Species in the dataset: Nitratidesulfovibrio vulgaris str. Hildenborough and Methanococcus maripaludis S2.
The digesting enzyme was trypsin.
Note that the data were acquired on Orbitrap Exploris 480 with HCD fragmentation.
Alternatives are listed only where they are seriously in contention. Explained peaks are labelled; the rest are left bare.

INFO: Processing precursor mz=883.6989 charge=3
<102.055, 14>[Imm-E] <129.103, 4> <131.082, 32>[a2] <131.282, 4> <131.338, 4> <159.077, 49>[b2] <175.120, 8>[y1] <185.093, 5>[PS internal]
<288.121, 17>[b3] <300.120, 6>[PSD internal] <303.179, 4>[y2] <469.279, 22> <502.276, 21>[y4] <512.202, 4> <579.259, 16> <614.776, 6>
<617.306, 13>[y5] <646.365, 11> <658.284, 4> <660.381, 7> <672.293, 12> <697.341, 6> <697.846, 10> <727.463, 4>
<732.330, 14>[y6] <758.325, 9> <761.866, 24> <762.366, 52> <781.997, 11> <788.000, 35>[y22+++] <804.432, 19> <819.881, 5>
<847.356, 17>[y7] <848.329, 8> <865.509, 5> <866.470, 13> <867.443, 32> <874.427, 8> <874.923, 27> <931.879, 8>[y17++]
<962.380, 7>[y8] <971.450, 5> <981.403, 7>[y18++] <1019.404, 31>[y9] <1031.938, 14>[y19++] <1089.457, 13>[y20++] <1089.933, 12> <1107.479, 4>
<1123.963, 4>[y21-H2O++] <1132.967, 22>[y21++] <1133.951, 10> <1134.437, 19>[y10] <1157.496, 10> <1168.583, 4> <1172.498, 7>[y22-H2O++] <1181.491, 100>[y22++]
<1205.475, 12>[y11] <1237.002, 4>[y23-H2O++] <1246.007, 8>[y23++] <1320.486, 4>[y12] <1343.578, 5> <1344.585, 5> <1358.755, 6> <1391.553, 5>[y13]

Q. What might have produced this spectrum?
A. SAEPSDTVERADADADGDDDDAQQR
Est. probability: 99%